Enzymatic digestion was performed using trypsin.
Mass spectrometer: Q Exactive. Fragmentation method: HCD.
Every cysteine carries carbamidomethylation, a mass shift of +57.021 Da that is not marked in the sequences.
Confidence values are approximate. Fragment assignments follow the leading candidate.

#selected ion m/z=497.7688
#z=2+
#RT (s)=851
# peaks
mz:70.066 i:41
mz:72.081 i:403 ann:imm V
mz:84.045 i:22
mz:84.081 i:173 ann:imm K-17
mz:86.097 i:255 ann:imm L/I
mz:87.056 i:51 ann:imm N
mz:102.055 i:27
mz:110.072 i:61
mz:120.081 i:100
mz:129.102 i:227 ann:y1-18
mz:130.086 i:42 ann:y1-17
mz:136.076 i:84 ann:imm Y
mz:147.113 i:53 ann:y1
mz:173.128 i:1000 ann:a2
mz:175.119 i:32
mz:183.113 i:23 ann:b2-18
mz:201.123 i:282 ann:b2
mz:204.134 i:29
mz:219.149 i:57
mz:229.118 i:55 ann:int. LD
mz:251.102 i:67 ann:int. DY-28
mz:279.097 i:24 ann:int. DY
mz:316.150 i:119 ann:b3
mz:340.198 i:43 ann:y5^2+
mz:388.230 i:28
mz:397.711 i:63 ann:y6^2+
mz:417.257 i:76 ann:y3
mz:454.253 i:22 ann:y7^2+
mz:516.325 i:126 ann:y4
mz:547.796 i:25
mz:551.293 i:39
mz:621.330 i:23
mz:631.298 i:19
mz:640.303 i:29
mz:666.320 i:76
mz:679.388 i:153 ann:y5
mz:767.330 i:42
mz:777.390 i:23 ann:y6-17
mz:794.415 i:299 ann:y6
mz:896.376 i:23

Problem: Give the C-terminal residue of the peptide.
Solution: The residue is lysine (K).

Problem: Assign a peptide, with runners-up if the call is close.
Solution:
1) SLDYVNRK, probability 0.99